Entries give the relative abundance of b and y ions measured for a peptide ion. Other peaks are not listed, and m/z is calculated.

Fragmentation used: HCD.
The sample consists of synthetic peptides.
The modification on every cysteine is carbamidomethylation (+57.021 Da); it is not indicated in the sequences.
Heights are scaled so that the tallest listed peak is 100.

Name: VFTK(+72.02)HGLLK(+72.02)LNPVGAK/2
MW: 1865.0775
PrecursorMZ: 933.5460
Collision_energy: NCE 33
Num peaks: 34
147.113 27 y1
218.150 14 y2
247.144 28 b2
275.171 78 y3
348.192 8 b3
374.240 11 y4
471.293 100 y5
548.308 7 b4
584.840 16 b9++
585.336 50 y6
641.382 3 b10++
659.896 37 y12++
685.367 27 b5
698.403 28 b11++
698.420 28 y7
742.388 25 b6
746.930 4 b12++
759.954 8 y13++
810.478 15 y14++
855.472 37 b7
884.012 9 y15++
898.536 26 y8
968.556 37 b8
1011.620 32 y9
1124.704 17 y10
1168.672 41 b9
1181.725 82 y11
1281.757 21 b10
1318.784 54 y12
1395.799 48 b11
1492.852 3 b12
1518.900 5 y13
1591.921 5 b13
1619.948 4 y14

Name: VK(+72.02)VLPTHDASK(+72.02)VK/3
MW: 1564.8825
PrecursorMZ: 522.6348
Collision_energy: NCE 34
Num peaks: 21
147.113 23 y1
246.181 5 y2
300.192 65 b2
360.200 2 y6++
399.260 19 b3
428.730 41 y7++
446.297 2 y3
479.254 15 y8++
512.344 7 b4
527.780 100 y9++
533.329 10 y4
584.322 33 y10++
604.366 17 y5
633.856 10 y11++
719.393 38 y6
733.914 13 y12++
847.504 2 b7
856.452 23 y7
957.500 14 y8
1054.553 52 y9
1167.637 9 y10

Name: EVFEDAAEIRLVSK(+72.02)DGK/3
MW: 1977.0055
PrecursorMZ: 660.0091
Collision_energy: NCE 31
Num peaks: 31
147.113 17 y1
160.084 1 y3++
204.134 56 y2
229.118 38 b2
319.161 13 y3
376.187 7 b3
409.735 1 y7++
487.785 2 y8++
519.277 5 y4
544.327 10 y9++
606.309 17 y5
608.848 17 y10++
620.256 1 b5
644.367 29 y11++
679.886 51 y12++
691.293 1 b6
705.378 7 y6
730.375 1 b13++
737.399 100 y13++
762.330 1 b7
801.920 67 y14++
818.462 8 y7
830.433 2 b14++
875.455 93 y15++
924.989 1 y16++
974.563 3 y8
1087.647 2 y9
1216.690 5 y10
1287.727 3 y11
1358.764 1 y12
1473.791 1 y13

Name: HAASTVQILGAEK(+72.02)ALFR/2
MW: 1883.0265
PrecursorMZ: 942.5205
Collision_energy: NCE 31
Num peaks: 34
175.119 40 y1
209.103 100 b2
280.140 22 b3
322.187 8 y2
367.172 11 b4
435.271 8 y3
468.220 19 b5
489.772 1 b10++
506.309 3 y4
567.289 24 b6
589.812 2 b12++
595.351 6 y10++
659.380 1 y11++
689.870 2 b13++
695.347 23 b7
706.425 7 y5
759.438 3 y13++
808.431 17 b8
835.467 7 y6
906.504 1 y7
921.515 23 b9
963.526 28 y8
1049.574 3 b11
1076.610 38 y9
1178.616 2 b12
1189.694 15 y10
1317.753 29 y11
1378.733 2 b13
1416.821 13 y12
1517.869 12 y13
1604.901 12 y14
1675.938 27 y15
1709.922 1 b16
1746.975 4 y16

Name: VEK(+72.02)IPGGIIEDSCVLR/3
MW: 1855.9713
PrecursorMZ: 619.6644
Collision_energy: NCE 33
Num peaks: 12
175.119 49 y1
229.118 15 b2
288.203 20 y2
320.189 6 b5++
348.700 5 b6++
377.211 6 b7++
387.271 13 y3
429.234 100 b3
542.318 31 b4
753.414 65 b7
866.498 38 b8
1161.593 8 y10